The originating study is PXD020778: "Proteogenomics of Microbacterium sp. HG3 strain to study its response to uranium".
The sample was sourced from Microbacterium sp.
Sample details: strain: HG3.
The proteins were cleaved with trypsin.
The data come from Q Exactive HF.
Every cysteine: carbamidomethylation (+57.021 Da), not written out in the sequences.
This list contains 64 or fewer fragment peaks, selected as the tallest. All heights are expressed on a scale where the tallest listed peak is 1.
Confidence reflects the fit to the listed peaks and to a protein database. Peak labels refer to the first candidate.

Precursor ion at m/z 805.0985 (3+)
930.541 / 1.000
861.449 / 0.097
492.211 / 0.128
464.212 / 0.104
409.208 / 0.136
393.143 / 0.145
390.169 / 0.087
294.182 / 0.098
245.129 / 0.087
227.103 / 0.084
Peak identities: 930.541 -> y8; 393.143 -> b4; 492.211 -> b5; 464.212 -> a5; 245.129 -> int(PF); 294.182 -> int(VPP); 409.208 -> int(PPVD)
Matches:
* DGYGVPPVDLGVGGSIPFIADLVR [0.60]
Measured neutral mass: 2412.274 Da